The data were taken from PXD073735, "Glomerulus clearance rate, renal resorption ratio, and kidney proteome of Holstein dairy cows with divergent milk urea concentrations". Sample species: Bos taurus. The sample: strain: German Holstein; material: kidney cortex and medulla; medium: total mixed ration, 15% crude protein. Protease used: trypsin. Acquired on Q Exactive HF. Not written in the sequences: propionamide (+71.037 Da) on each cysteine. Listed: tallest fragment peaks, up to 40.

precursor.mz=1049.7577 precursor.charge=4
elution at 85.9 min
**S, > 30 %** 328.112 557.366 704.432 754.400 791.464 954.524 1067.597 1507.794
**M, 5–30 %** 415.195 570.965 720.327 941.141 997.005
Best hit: DIWFGTPEGEFVSM(ox)GIISDGNSYGIPDDLLYSFPVTIK, probability 60% / another sequence or form, probability 40%
Peak identities: internal PDD (328.112) | b3 (415.195) | y5 (557.366) | y6 (704.432) | b6 (720.327) | y13^2 (754.400) | y7 (791.464) | y8 (954.524) | y9 (1067.597) | y13 (1507.794)